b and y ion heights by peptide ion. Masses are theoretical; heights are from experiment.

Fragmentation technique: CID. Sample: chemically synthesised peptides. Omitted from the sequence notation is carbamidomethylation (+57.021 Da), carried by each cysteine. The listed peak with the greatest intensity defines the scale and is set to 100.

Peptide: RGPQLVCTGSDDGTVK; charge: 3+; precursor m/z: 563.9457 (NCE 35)
[276.6663, 7] <b5 2+>
[317.6558, 4] <y6 2+>
[326.2005, 21] <b6 2+>
[406.2158, 21] <b7 2+>
[439.2412, 7] <b4>
[440.2064, 14] <y9 2+>
[456.7396, 25] <b8 2+>
[485.2504, 21] <b9 2+>
[519.2773, 4] <y5>
[520.2217, 21] <y10 2+>
[552.3253, 100] <b5>
[634.3043, 7] <y6>
[651.3937, 21] <b6>
[721.3363, 14] <y7>
[722.8279, 11] <b14 2+>
[772.3621, 14] <b15 2+>
[778.3577, 25] <y8>
[811.4243, 7] <b7>
[879.4054, 18] <y9>
[1039.4360, 18] <y10>

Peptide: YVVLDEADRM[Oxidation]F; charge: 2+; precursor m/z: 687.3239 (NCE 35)
[263.1390, 9] <b2>
[313.1216, 15] <y2>
[328.1471, 2] <y5 2+>
[362.2074, 8] <b3>
[392.6683, 2] <y6 2+>
[450.1818, 6] <y7 2+>
[469.2228, 6] <y3>
[475.2915, 4] <b4>
[506.7238, 4] <y8 2+>
[531.2667, 14] <b9 2+>
[556.2581, 17] <y9 2+>
[584.2497, 10] <y4>
[590.3184, 17] <b5>
[604.7844, 100] <b10 2+>
[605.7922, 54] <y10 2+>
[655.2868, 84] <y5>
[719.3610, 4] <b6>
[784.3294, 8] <y6>
[790.3981, 4] <b7>
[899.3564, 15] <y7>
[905.4251, 4] <b8>
[1012.4404, 10] <y8>
[1061.5262, 17] <b9>
[1111.5088, 10] <y9>
[1208.5616, 9] <b10>

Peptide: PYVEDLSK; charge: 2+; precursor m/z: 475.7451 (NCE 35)
[147.1128, 1] <y1>
[234.1448, 9] <y2>
[261.1234, 32] <b2>
[347.2289, 21] <y3>
[360.1918, 8] <b3>
[462.2558, 7] <y4>
[489.2344, 3] <b4>
[591.2985, 22] <y5>
[604.2613, 17] <b5>
[690.3668, 100] <y6>
[717.3454, 2] <b6>
[804.3774, 2] <b7>
[853.4302, 26] <y7>

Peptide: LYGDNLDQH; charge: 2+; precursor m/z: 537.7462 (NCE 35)
[277.1547, 23] <b2>
[284.1353, 5] <y2>
[334.1761, 3] <b3>
[371.1617, 2] <y6 2+>
[399.1623, 13] <y3>
[399.6725, 2] <y7 2+>
[449.2031, 6] <b4>
[481.2041, 19] <y8 2+>
[512.2463, 5] <y4>
[563.2460, 2] <b5>
[626.2892, 11] <y5>
[676.3301, 3] <b6>
[741.3162, 5] <y6>
[791.3570, 9] <b7>
[798.3376, 100] <y7>
[961.4010, 5] <y8>

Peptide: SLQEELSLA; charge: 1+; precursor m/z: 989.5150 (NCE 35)
[587.2672, 7] <b5>
[700.3512, 33] <b6>
[787.3832, 39] <b7>
[789.3989, 3] <y7>
[900.4673, 100] <b8>